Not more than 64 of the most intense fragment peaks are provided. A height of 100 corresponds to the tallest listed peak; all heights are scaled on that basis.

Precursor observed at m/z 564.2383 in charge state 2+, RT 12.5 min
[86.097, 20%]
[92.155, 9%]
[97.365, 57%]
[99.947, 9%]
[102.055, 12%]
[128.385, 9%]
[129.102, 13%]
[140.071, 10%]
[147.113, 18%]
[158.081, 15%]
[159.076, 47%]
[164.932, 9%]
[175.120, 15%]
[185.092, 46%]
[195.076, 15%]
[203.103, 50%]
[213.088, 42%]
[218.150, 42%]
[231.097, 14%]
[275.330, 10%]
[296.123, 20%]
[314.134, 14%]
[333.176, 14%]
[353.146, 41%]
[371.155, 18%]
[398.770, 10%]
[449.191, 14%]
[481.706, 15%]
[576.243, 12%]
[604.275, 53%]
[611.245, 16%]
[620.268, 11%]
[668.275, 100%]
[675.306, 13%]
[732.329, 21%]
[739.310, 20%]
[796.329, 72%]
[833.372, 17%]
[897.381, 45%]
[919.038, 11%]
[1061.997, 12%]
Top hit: ETTGAGMM[Oxidation]DAK
Confidence in the match: 60%
Not ruled out: ETTGAGM[Oxidation]MDAK 40%
The fragments leave the site open.
Observed mass: 1126.462 Da
Labelled peaks, taking the likeliest candidate:
[86.097, 20%] "unknown"
[92.155, 9%] "unknown"
[97.365, 57%] "unknown"
[99.947, 9%] "unknown"
[102.055, 12%] "a1"
[128.385, 9%] "unknown"
[129.102, 13%] "y1-H2O"
[140.071, 10%] "unknown"
[147.113, 18%] "y1"
[158.081, 15%] "unknown"
[159.076, 47%] "internal TG"
[164.932, 9%] "unknown"
[175.120, 15%] "unknown"
[185.092, 46%] "unknown"
[195.076, 15%] "unknown"
[203.103, 50%] "a2"
[213.088, 42%] "b2-H2O"
[218.150, 42%] "y2"
[231.097, 14%] "b2"
[275.330, 10%] "unknown"
[296.123, 20%] "unknown"
[314.134, 14%] "b3-H2O"
[333.176, 14%] "y3"
[353.146, 41%] "unknown"
[371.155, 18%] "b4-H2O"
[398.770, 10%] "unknown"
[449.191, 14%] "y9++"
[481.706, 15%] "unknown"
[576.243, 12%] "unknown"
[604.275, 53%] "y6-CH4SO"
[611.245, 16%] "y5"
[620.268, 11%] "unknown"
[668.275, 100%] "y6"
[675.306, 13%] "unknown"
[732.329, 21%] "y8-CH4SO"
[739.310, 20%] "y7"
[796.329, 72%] "y8"
[833.372, 17%] "unknown"
[897.381, 45%] "y9"
[919.038, 11%] "unknown"
[1061.997, 12%] "unknown"

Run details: The analysed material came from Paracoccus denitrificans SD1. Sample details: material: cells. Digested with trypsin. The instrument was Orbitrap Exploris 480, and the fragmentation method was HCD.